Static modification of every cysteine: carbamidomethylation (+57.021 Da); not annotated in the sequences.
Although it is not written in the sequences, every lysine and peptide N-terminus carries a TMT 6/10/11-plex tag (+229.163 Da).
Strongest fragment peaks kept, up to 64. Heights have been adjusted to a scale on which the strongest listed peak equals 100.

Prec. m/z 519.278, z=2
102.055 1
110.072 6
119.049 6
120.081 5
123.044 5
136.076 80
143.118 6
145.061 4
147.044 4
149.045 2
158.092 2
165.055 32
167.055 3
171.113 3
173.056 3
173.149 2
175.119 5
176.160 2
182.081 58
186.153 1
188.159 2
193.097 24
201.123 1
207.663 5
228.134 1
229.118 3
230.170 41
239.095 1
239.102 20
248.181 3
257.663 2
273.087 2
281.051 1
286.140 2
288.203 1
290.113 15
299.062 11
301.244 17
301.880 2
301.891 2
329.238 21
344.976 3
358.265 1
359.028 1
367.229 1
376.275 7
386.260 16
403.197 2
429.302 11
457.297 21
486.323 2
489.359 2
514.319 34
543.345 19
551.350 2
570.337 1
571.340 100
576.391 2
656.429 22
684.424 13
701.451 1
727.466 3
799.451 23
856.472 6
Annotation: y1+ +Y = 182.081; y2+ +G = 239.102; b1+ +V = 329.238; b2+ +G = 386.260; b3+ +A = 457.297; b4+ +G = 514.319; b5+ +G = 571.340; b6+ +L = 684.424; b7+ +D = 799.451; b8+ +G = 856.472; a1+ = 301.244; a2+ = 358.265; a3+ = 429.302; a4+ = 486.323; a5+ = 543.345; a6+ = 656.429; internal-GL-CO = 143.118; internal-DG-CO = 145.061; internal-GL = 171.113; internal-DG = 173.056; internal-LD-CO = 201.123; internal-GGL = 228.134; internal-LD = 229.118; internal-GLD = 286.140; immonium Y = 136.076; whole tag = 230.170
Best hit: VGAGGLDGY, 99%
Modifications: only the fixed ones
Calculated monoisotopic mass: 1036.5392 Da
Bonds covered: 8 of 8
Source protein: Myosin-binding protein C, cardiac-type (Mybpc3, O70468)
Location: 892-900
Protein's organism: Mus musculus
Cleavage: one end was not made by the enzyme
Residues whose order the peaks leave open: none

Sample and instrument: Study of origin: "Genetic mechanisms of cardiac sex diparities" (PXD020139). organism=Mus musculus. Enzymatic digestion was performed using trypsin. Instrument: Q Exactive HF; fragmentation: HCD.